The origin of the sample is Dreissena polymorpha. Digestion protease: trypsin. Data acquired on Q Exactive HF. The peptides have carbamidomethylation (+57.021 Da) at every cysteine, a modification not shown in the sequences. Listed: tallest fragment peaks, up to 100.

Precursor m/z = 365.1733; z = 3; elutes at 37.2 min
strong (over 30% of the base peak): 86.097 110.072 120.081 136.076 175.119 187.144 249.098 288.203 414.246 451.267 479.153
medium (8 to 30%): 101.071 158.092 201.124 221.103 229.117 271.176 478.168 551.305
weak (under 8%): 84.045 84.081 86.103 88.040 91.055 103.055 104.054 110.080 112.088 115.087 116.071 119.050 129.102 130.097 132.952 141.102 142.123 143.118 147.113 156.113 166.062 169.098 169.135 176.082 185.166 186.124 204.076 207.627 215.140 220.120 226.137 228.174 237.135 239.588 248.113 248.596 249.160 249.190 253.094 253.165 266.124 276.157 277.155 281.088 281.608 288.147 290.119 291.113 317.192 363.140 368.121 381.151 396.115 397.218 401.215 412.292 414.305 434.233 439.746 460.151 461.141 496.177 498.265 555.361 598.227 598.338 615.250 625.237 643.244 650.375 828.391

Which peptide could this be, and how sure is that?
QHDDFYLR
Confidence: very strong

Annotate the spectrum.
175.12: y1
288.20: y2
451.27: y3
226.14: y3++
598.34: y4
828.39: y6
266.12: b2
381.15: b3
496.18: b4
248.60: b4++
643.24: b5
158.09: y1-NH3
271.18: y2-NH3
434.23: y3-NH3
248.11: b2-H2O
249.10: b2-NH3
363.14: b3-H2O
478.17: b4-H2O
479.15: b4-NH3
239.59: b4-H2O++
625.24: b5-H2O
101.07: a1
615.25: a5
249.16: int(YL-CO)
253.09: int(HD)
277.16: int(YL)
368.12: int(HDD)
84.05: imm. Q-NH3
86.10: imm. L/I
88.04: imm. D
110.07: imm. H
112.09: imm. R-NH3
120.08: imm. F
136.08: imm. Y

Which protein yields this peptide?
Fibrinogen C-terminal domain-containing protein (DPMN_145830, A0A9D4IXW7), residues 115 to 122 (not unique: other genes encoding it, 1).